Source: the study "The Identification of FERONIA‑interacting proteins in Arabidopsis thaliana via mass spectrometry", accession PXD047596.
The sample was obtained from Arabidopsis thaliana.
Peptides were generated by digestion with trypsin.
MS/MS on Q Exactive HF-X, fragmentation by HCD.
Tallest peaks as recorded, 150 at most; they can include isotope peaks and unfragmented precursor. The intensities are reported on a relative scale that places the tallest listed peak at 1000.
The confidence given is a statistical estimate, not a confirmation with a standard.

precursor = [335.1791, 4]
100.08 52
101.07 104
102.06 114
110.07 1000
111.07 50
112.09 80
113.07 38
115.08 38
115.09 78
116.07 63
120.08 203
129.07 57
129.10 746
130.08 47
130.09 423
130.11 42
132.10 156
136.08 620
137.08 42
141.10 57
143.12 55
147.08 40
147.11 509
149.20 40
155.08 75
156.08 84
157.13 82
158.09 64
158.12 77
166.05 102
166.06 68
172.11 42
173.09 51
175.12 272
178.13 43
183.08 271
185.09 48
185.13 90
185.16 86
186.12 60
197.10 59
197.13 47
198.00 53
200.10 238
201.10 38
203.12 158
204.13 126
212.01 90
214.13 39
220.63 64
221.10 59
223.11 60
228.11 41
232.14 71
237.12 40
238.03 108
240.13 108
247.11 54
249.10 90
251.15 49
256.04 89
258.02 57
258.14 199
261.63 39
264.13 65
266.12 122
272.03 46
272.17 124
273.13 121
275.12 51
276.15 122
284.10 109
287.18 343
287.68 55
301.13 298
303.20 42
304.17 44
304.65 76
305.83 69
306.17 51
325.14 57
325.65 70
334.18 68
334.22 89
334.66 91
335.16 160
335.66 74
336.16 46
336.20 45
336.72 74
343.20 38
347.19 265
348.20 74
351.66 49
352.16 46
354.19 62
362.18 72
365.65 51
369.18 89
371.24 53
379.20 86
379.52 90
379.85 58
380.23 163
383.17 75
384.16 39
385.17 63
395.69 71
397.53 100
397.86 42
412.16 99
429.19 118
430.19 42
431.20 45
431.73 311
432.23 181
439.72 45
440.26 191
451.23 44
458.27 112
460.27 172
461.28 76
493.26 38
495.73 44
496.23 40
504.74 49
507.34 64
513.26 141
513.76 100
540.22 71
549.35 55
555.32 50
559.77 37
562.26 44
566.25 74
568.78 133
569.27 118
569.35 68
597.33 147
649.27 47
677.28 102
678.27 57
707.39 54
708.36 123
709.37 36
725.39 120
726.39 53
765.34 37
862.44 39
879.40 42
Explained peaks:
- 147.11: y1
- 276.15: y2
- 347.19: y3
- 460.27: y4
- 597.33: y5
- 725.39: y6
- 862.44: y7
- 431.73: y7(2+)
- 513.26: y8(2+)
- 185.13: b2
- 439.72: b7(2+)
- 129.10: y1-H2O
- 130.09: y1-NH3
- 258.14: y2-H2O
- 707.39: y6-H2O
- 708.36: y6-NH3
- 354.19: y6-H2O(2+)
- 568.78: y9-NH3(2+)
- 362.18: b6-H2O(2+)
- 431.20: b7-NH3(2+)
- 157.13: a2
- 429.19: int QYH
- 451.23: int HLAE
- 566.25: int YHQH
- 101.07: immonium Q
- 102.06: immonium E
- 110.07: immonium H
- 136.08: immonium Y
- 111.07: immonium H+i
- 130.11: y1-H2O+i
- 137.08: immonium Y+i
- 348.20: y3+i
- 430.19: int QYH+i
- 432.23: y7(2+)+i
- 461.28: y4+i
- 513.76: y8(2+)+i
- 709.37: y6-NH3+i
- 726.39: y6+i
Best hit: IAQYHQHLAEK (very strong, 99%)
Calculated monoisotopic mass: 1336.6888 Da; Mass error: -1.1 ppm; Bonds covered: 9 of 10; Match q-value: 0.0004; From protein: ABC transporter F family member 1 (ABCF1, Q9FJH6); Species: Arabidopsis thaliana; Precursor neutral mass: 1336.687 Da; Order taken from the database: I1-A2